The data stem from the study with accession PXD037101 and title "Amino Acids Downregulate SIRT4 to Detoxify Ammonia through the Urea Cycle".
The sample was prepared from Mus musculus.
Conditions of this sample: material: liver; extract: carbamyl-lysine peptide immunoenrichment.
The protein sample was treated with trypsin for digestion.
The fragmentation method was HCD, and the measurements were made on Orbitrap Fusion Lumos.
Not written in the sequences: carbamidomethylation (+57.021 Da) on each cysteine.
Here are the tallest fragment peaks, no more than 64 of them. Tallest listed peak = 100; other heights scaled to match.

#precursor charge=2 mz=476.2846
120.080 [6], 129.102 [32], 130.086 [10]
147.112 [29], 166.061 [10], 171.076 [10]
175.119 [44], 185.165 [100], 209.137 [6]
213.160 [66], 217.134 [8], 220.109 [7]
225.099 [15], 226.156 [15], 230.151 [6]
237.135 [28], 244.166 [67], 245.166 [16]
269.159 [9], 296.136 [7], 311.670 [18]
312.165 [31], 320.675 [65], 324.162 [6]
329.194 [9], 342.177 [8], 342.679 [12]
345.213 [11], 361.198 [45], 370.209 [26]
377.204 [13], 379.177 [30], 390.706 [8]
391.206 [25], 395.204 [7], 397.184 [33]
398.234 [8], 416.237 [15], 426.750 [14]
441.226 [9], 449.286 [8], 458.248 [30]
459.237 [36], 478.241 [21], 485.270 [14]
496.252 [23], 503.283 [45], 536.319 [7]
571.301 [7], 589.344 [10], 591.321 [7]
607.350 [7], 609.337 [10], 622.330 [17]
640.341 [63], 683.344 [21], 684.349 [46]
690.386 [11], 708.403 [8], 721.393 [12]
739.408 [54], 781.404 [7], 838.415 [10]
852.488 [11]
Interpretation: VLVHSATPK, 99%
Elemental formula: C43H74N12O12; Calculated mass: 950.5549 Da; Cleavages seen: 8 of 8; Organism: Mus musculus; Stretches of unproven order: none
Annotated peaks:
120.080 [6] ?, 129.102 [32] y1-H2O, 130.086 [10] y1-NH3
147.112 [29] y1, 166.061 [10] ?, 171.076 [10] ?
175.119 [44] ?, 185.165 [100] a2, 209.137 [6] internal VH-CO
213.160 [66] b2, 217.134 [8] ?, 220.109 [7] ?
225.099 [15] internal HS, 226.156 [15] y2-H2O, 230.151 [6] ?
237.135 [28] internal VH, 244.166 [67] y2, 245.166 [16] ?
269.159 [9] ?, 296.136 [7] internal HSA, 311.670 [18] y6-H2O^2+
312.165 [31] ?, 320.675 [65] y6^2+, 324.162 [6] ?
329.194 [9] ?, 342.177 [8] ?, 342.679 [12] ?
345.213 [11] y3, 361.198 [45] ?, 370.209 [26] y7^2+
377.204 [13] ?, 379.177 [30] ?, 390.706 [8] ?
391.206 [25] ?, 395.204 [7] internal VHSA, 397.184 [33] internal HSAT
398.234 [8] ?, 416.237 [15] ?, 426.750 [14] y8^2+
441.226 [9] ?, 449.286 [8] b4, 458.248 [30] ?
459.237 [36] ?, 478.241 [21] ?, 485.270 [14] y5-H2O
496.252 [23] ?, 503.283 [45] y5, 536.319 [7] b5
571.301 [7] ?, 589.344 [10] b6-H2O, 591.321 [7] ?
607.350 [7] b6, 609.337 [10] ?, 622.330 [17] y6-H2O
640.341 [63] y6, 683.344 [21] ?, 684.349 [46] ?
690.386 [11] b7-H2O, 708.403 [8] b7, 721.393 [12] y7-H2O
739.408 [54] y7, 781.404 [7] ?, 838.415 [10] ?
852.488 [11] y8